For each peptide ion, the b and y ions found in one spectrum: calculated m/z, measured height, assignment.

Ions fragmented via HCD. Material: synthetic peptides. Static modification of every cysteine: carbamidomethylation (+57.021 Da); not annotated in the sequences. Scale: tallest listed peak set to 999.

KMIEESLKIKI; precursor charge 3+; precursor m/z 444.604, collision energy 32
132.102 | 636 <y1>
260.143 | 136 <b2>
260.197 | 999 <y2>
307.734 | 45 <y5++>
351.250 | 136 <y6++>
373.227 | 227 <b3>
373.281 | 272 <y3>
415.771 | 45 <y7++>
480.292 | 182 <y8++>
501.376 | 636 <y4>
502.269 | 318 <b4>
536.834 | 363 <y9++>
600.855 | 136 <b10++>
602.354 | 318 <y10++>
614.460 | 182 <y5>
631.312 | 182 <b5>
701.492 | 227 <y6>
718.344 | 182 <b6>
830.535 | 363 <y7>
831.428 | 136 <b7>
959.577 | 908 <y8>

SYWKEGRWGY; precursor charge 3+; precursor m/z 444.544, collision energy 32
182.081 | 140 <y1>
239.103 | 30 <y2>
251.103 | 80 <b2>
425.182 | 20 <y3>
448.225 | 190 <y7++>
454.225 | 10 <b7++>
541.264 | 160 <y8++>
581.283 | 20 <y4>
622.796 | 30 <y9++>
638.305 | 370 <y5>
767.347 | 999 <y6>
895.442 | 410 <y7>
907.442 | 70 <b7>

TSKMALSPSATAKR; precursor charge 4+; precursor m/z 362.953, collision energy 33
175.119 | 320 <y1>
187.629 | 10 <y3++>
189.087 | 40 <b2>
238.153 | 50 <y4++>
244.145 | 120 <y7+++>
273.672 | 40 <y5++>
303.214 | 70 <y2>
317.182 | 210 <b3>
365.714 | 619 <y7++>
374.251 | 180 <y3>
409.230 | 150 <y8++>
448.222 | 70 <b4>
475.299 | 360 <y4>
519.260 | 160 <b5>
546.336 | 470 <y5>
632.344 | 40 <b6>
633.368 | 999 <y6>
730.421 | 150 <y7>
817.453 | 50 <y8>

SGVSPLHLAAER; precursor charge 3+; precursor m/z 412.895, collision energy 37
145.061 | 200 <b2>
175.119 | 370 <y1>
244.129 | 100 <b3>
280.164 | 100 <y5++>
331.161 | 10 <b4>
339.682 | 20 <b7++>
348.693 | 729 <y6++>
375.199 | 140 <y3>
405.235 | 80 <y7++>
446.236 | 799 <y4>
453.761 | 120 <y8++>
497.277 | 100 <y9++>
541.298 | 10 <b6>
559.320 | 999 <y5>
696.379 | 639 <y6>
809.463 | 230 <y7>
906.516 | 110 <y8>
993.548 | 30 <y9>

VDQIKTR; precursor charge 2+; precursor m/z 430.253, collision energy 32
175.119 | 999 <y1>
215.103 | 166 <b2>
276.167 | 238 <y2>
323.206 | 95 <y5++>
343.161 | 214 <b3>
380.719 | 619 <y6++>
404.262 | 785 <y3>
517.346 | 738 <y4>
645.404 | 595 <y5>
760.431 | 690 <y6>

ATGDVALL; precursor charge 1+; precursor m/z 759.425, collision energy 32
173.092 | 320 <b2>
230.114 | 40 <b3>
245.186 | 130 <y2>
316.223 | 40 <y3>
345.140 | 999 <b4>
415.292 | 50 <y4>
444.209 | 669 <b5>
515.246 | 659 <b6>
628.330 | 230 <b7>

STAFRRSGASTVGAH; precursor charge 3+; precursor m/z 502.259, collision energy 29
156.077 | 943 <y1>
227.114 | 55 <y2>
561.786 | 55 <b11++>
639.831 | 333 <b13++>
675.350 | 999 <b14++>

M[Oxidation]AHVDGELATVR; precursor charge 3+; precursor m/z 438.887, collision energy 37
175.119 | 440 <y1>
274.187 | 170 <y2>
356.139 | 250 <b3>
375.235 | 609 <y3>
446.272 | 999 <y4>
455.207 | 110 <b4>
559.356 | 250 <y5>
570.234 | 70 <b5>
627.255 | 140 <b6>
745.420 | 10 <y7>
756.298 | 270 <b7>
869.382 | 20 <b8>

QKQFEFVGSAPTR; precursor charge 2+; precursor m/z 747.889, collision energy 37
175.119 | 522 <y1>
257.161 | 233 <b2>
373.219 | 255 <y3>
385.219 | 211 <b3>
444.257 | 89 <y4>
531.289 | 166 <y5>
588.310 | 833 <y6>
687.378 | 488 <y7>
834.447 | 932 <y8>
963.489 | 677 <y9>
964.489 | 233 <b8>
1110.558 | 999 <y10>
1238.616 | 721 <y11>

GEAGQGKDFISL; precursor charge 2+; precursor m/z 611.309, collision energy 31
132.102 | 330 <y1>
187.071 | 450 <b2>
219.134 | 999 <y2>
258.108 | 110 <b3>
315.130 | 40 <b4>
332.218 | 20 <y3>
443.188 | 50 <b5>
445.704 | 10 <b9++>
500.210 | 20 <b6>
545.762 | 30 <b11++>
628.305 | 60 <b7>
722.408 | 10 <y6>
743.332 | 140 <b8>
779.430 | 150 <y7>
890.400 | 569 <b9>
907.488 | 20 <y8>
964.510 | 100 <y9>
1003.484 | 300 <b10>
1035.547 | 70 <y10>
1090.516 | 40 <b11>